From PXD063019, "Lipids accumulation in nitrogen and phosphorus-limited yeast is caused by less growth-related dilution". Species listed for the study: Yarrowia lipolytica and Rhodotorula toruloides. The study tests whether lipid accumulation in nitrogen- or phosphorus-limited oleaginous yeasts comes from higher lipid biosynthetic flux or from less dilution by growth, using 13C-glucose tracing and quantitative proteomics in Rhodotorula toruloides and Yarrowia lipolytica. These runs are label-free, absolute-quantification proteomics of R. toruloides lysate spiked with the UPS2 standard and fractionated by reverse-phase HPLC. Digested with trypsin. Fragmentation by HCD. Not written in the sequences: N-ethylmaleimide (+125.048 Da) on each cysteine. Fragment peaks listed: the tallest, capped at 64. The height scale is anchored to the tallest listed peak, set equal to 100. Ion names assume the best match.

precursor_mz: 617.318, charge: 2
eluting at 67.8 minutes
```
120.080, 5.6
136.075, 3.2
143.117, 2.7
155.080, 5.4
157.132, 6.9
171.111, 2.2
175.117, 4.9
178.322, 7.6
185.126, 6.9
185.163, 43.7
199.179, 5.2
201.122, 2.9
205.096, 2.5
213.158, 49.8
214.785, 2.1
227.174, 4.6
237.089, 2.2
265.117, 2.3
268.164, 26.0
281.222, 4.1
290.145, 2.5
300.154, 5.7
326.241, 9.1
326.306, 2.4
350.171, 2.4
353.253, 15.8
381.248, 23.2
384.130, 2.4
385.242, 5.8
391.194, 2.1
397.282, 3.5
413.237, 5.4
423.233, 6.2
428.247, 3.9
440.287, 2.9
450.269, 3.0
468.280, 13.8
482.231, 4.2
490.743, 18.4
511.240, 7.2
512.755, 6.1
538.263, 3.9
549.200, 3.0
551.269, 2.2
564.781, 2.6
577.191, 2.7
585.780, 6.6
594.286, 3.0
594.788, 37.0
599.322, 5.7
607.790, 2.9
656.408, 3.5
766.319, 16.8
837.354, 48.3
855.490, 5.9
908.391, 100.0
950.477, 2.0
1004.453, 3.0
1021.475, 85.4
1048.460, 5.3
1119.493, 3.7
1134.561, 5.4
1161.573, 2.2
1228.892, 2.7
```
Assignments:
* 175.117 = y1 +R
* 423.233 = y3 +TF
* 538.263 = y4 +D
* 766.319 = y5 +C
* 837.354 = y6 +A
* 908.391 = y7 +A
* 1021.475 = y8 +I
* 511.240 = y8(2+)
* 1134.561 = y9 +L
* 213.158 = b2 +VL
* 326.241 = b3 +I
* 397.282 = b4 +A
* 1004.453 = y8-NH3
* 185.163 = a2
* 157.132 = internal IA-CO
* 185.126 = internal IA
* 199.179 = internal LI-CO
* 227.174 = internal LI
* 120.080 = F immonium
Likeliest peptide: VLIAACDTFR, probability 0.99
Mods: only the fixed ones; Monoisotopic mass: 1232.6223 Da; Intensity explained: 60%; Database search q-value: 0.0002; Measured neutral mass: 1232.621 Da